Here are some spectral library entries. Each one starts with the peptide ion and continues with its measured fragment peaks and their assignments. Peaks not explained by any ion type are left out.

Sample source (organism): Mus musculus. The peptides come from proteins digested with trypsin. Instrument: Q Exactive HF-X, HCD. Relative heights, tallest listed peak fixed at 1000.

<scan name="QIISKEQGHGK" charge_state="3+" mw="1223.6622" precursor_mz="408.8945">
<m_z>86.097 110.072 129.103 147.113 204.135 214.156 224.140 242.151 392.214 402.891 435.726 492.268 526.274 539.789 637.305 655.315 783.412 870.441</m_z>
<relInt>1000 524 975 316 201 155 125 142 112 210 471 188 63 71 66 200 54 78</relInt>
<assignment>"immonium L/I" "immonium H" "y_1-H2O" "y_1" "y_2" "a_2" "b_2-H2O" "b_2" "y_7++" "precursor-H2O+++" "y_8++" "y_9++" "y_5" "b_10++" "y_6-H2O" "y_6" "y_7" "y_8"</assignment>
</scan>
Estimated probability: 0.99

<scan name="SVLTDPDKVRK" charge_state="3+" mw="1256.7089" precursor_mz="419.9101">
<m_z>129.102 147.113 159.113 187.108 215.139 312.155 330.164 371.732 429.246 479.770 530.377 536.312 645.408 742.456 857.485 958.531</m_z>
<relInt>369 86 1000 182 68 67 32 318 100 131 63 306 32 198 55 16</relInt>
<assignment>"y_1-H2O" "y_1" "a_2" "b_2" "int. LT" "int. LTD-H2O" "int. LTD" "y_6++" "y_7++" "y_8++" "y_4" "y_9++" "y_5" "y_6" "y_7" "y_8"</assignment>
</scan>
Estimated probability: 0.99

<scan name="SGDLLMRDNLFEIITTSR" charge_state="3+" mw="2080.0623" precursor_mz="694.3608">
<m_z>175.119 260.089 363.200 464.247 577.331 690.416 798.415 819.458 854.956 966.525 1002.464 1087.557 1115.552 1234.622 1262.622 1391.665</m_z>
<relInt>567 437 217 877 1000 699 401 868 343 394 440 232 499 64 118 295</relInt>
<assignment>"y_1" "b_3" "y_3" "y_4" "y_5" "y_6" "y_13++" "y_7" "y_14++" "y_8" "b_9" "a_10" "b_10" "a_11" "b_11" "b_12"</assignment>
</scan>
Estimated probability: 0.99

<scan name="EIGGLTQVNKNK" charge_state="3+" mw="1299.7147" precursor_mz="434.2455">
<m_z>129.102 215.139 225.123 228.134 243.146 261.155 311.172 329.182 357.200 416.238 472.780 501.295 503.292 521.292 529.801 602.361 713.398 730.419 814.440 831.467</m_z>
<relInt>1000 743 219 205 139 184 127 162 85 367 98 94 202 85 347 226 75 105 43 170</relInt>
<assignment>"y_1-H2O" "a_2" "b_2-H2O" "int. IGG" "y_2-H2O" "y_2" "int. TQV-H2O" "int. TQV" "y_6-NH3++" "y_7++" "y_8++" "y_9++" "y_4" "y_10-NH3++" "y_10++" "y_5" "y_6-NH3" "y_6" "y_7-NH3" "y_7"</assignment>
</scan>
Estimated probability: 0.99